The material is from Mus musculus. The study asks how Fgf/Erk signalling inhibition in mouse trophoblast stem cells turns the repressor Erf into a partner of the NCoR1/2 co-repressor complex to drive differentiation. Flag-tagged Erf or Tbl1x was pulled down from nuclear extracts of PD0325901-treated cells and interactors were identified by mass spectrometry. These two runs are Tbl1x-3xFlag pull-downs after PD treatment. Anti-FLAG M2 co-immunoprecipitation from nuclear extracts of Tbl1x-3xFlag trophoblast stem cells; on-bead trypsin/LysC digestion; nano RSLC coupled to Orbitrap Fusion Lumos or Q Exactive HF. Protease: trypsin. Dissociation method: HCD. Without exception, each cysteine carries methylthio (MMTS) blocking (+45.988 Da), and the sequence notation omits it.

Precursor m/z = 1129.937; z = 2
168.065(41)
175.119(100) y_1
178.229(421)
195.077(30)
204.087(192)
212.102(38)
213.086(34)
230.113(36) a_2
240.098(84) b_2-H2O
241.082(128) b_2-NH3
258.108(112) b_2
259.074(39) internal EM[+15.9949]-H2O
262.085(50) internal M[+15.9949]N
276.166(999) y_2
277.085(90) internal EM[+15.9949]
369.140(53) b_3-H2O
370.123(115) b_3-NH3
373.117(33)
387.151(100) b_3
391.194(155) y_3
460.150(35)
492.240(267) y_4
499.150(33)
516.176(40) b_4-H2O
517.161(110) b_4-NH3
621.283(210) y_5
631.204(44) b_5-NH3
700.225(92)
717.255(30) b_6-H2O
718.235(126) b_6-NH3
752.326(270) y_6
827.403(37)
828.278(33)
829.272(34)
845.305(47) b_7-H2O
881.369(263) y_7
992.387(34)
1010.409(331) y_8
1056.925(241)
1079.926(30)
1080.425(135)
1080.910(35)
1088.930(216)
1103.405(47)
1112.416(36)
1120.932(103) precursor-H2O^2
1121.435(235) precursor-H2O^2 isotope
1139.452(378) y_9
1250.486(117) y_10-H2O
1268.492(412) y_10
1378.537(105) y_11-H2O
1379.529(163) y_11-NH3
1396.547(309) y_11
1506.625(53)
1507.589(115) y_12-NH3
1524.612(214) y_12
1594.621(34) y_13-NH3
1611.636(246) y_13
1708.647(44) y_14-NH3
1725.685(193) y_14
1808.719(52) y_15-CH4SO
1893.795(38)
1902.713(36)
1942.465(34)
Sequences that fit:
1) QEEM[+15.9949]NSQQEEEEMETDTR - 99%
Molecular formula: C85H135N25O43S2
Backbone bonds with an ion: 16 of 17
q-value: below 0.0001
Protein: Splicing factor 3B subunit 2 (Sf3b2, Q3UJB0)
Location: 267-284
Protein's organism: Mus musculus
Stretches of unproven order: Q1-E2